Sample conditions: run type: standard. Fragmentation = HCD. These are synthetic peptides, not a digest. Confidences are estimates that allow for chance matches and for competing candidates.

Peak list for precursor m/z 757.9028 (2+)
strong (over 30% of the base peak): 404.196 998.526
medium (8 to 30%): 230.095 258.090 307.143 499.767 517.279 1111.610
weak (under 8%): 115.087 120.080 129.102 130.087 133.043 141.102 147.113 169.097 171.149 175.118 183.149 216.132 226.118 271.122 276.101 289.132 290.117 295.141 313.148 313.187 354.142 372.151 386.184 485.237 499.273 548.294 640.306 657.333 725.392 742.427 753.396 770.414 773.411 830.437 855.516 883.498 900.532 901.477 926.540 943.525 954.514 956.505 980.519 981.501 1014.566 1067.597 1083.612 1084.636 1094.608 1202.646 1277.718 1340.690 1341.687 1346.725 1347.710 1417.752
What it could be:
1) PAGSTSRILDIPC[Carbamidomethyl]K - 99%
Molecular formula: C64H111N19O21S
Calculated monoisotopic mass: 1513.7923 Da
Precursor error: -0.8 ppm
Explained intensity: 80%
Observed mass: 1513.791 Da
Order taken from the database: T5-R7
Annotation: y1+ +K at 147.113, y2+ +C[Carbamidomethyl] at 307.143, y3+ +P at 404.196, y4+ +I at 517.279, y10+ at 1202.646, y13+ +AGS at 1417.752, b2+ +PA at 169.097, b3+ +G at 226.118, b4+ +S at 313.148, b7+ +TSR at 657.333, b8+ +I at 770.414, b9+ +L at 883.498, b10+ +D at 998.526, b10++ at 499.767, b11+ +I at 1111.610, y1-H2O+ at 129.102, y1-NH3+ at 130.087, y2-H2O+ at 289.132, y2-NH3+ at 290.117, y3-H2O+ at 386.184, y4-H2O+ at 499.273, b4-H2O+ at 295.141, b7-NH3+ at 640.306, b10-H2O+ at 980.519, b10-NH3+ at 981.501, a2+ at 141.102, a11+ at 1083.612, internal-PC[Carbamidomethyl]-CO at 230.095, internal-PC[Carbamidomethyl] at 258.090, immonium C(cam) at 133.043